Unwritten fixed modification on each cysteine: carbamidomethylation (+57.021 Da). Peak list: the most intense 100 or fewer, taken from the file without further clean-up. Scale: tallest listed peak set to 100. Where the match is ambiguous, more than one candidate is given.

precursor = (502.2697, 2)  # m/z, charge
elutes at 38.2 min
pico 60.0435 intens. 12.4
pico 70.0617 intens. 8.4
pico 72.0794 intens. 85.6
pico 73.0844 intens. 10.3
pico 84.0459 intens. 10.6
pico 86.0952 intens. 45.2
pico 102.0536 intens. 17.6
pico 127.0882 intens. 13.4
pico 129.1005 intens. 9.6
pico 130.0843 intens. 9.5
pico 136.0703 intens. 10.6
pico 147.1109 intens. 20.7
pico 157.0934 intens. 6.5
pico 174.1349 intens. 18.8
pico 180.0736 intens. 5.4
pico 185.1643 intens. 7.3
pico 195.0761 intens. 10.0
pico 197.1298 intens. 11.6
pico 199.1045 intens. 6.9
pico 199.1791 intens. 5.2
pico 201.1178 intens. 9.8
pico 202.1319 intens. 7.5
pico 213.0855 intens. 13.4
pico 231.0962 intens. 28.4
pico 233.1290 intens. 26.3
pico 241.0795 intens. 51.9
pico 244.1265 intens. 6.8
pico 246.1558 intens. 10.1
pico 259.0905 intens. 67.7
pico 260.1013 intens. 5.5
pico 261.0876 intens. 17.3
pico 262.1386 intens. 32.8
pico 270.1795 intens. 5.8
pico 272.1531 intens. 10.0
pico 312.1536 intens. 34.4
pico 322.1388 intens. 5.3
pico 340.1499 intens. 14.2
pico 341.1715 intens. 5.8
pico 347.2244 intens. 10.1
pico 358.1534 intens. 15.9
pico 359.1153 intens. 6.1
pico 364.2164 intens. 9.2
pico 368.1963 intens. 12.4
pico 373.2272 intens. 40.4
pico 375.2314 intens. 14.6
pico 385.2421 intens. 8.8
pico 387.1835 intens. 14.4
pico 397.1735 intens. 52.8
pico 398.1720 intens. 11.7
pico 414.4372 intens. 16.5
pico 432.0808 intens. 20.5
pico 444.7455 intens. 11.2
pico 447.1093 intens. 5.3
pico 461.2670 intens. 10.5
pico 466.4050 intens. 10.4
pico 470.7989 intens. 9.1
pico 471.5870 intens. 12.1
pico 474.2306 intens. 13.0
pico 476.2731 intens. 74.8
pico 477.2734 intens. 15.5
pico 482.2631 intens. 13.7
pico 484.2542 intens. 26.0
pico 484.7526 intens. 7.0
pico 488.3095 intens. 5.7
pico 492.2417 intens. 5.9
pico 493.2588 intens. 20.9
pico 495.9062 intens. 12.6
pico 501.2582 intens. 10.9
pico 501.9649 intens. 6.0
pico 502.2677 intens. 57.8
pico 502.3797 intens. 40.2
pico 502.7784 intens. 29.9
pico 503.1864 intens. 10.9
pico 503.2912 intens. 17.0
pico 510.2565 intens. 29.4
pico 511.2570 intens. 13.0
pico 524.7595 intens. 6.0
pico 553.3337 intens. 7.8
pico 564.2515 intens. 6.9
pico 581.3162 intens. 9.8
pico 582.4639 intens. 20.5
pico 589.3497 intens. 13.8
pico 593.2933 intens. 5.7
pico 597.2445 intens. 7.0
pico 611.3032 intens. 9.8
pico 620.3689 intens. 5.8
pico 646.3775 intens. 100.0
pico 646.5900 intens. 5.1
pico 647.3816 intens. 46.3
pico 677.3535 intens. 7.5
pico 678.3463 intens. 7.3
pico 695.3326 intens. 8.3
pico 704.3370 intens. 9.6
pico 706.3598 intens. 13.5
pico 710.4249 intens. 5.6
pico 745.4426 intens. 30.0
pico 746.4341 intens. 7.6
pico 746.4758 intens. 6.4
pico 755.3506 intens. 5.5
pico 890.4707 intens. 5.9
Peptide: EEVGLTLDK
P(correct): 0.99
Competing matches: n/a
Modified residues: none
Calculated monoisotopic mass: 1002.5233 Da
Precursor error: +1.5 ppm
Matched intensity: 54%
Backbone bonds with an ion: 6 of 8
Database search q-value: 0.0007
Order taken from the database: T6-L7
Assignments: 646.3775 y6, 72.0794 immonium V, 476.2731 y4, 259.0905 b2, 502.2677 prec^2, 397.1735 b4-18, 241.0795 b2-18, 647.3816 y6+i, 86.0952 immonium L/I, 373.2272 y7^2, 262.1386 y2, 745.4426 y7, 510.2565 b5-18, 231.0962 a2, 493.2588 prec-18^2, 147.1109 y1, 102.0536 a1, 358.1534 b3, 477.2734 y4+i, 340.1499 b3-18, 589.3497 y5, 511.2570 b5-18+i, 611.3032 b6-18, 129.1005 y1-18, 130.0843 y1-17, 364.2164 y7-18^2, 385.2421 GLTL internal, 244.1265 y2-18, 270.1795 VGL internal

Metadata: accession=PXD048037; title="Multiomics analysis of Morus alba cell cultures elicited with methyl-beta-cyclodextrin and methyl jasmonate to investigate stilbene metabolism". Sample origin: Morus alba. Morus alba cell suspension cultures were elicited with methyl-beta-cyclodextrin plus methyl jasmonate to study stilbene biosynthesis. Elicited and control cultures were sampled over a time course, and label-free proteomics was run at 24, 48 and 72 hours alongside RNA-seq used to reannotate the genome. Conditions of this sample: material: suspension culture cells; extract: total protein, phenol extraction, tryptic digest; treatment: control (unelicited); time: 24 h. Protease: trypsin. Setup: 6550 iFunnel Q-TOF LC/MS, CID.